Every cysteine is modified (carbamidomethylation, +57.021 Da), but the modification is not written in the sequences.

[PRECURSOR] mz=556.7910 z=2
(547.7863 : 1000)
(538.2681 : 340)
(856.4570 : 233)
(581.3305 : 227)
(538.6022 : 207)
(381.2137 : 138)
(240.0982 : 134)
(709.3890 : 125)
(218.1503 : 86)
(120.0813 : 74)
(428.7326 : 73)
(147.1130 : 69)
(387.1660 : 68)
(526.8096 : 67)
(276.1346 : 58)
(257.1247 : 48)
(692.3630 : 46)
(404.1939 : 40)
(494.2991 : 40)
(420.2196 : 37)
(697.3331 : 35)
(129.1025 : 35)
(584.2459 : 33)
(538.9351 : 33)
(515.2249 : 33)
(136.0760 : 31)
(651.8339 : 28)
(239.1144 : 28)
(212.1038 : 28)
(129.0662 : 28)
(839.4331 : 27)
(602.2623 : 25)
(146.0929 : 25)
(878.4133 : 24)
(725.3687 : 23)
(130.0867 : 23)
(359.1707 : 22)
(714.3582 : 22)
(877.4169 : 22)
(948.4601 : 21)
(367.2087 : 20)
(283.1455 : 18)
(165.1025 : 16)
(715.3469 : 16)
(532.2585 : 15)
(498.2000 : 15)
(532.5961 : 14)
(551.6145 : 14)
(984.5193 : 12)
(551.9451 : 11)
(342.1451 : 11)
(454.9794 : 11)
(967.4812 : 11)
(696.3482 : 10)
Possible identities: {"QQFQSIYAK": 0.99}
PTMs: none
Elemental formula: C51H77N13O15
Calculated mass: 1111.5662 Da
Mass error: +1.1 ppm
Explained intensity: 73%
Measured neutral mass: 1111.567 Da
Residues whose order the peaks leave open: none
Ion assignments: 120.0813 -> F immonium, 129.1025 -> y1-H2O, 130.0867 -> y1-NH3, 136.0760 -> Y immonium, 147.1130 -> y1, 218.1503 -> y2, 239.1144 -> b2-H2O, 240.0982 -> b2-NH3, 257.1247 -> b2, 276.1346 -> internal-QF, 381.2137 -> y3, 387.1660 -> b3-NH3, 404.1939 -> b3, 420.2196 -> y7-NH3++, 428.7326 -> y7++, 494.2991 -> y4, 515.2249 -> b4-NH3, 547.7863 -> precursor-H2O++, 581.3305 -> y5, 602.2623 -> b5-NH3, 692.3630 -> y6-NH3, 709.3890 -> y6, 714.3582 -> b6-H2O, 715.3469 -> b6-NH3, 839.4331 -> y7-NH3, 856.4570 -> y7, 877.4169 -> b7-H2O, 878.4133 -> b7-NH3, 948.4601 -> b8-H2O, 967.4812 -> y8-NH3, 984.5193 -> y8

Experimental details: The specimen is from Homo sapiens. The fragmentation method was HCD.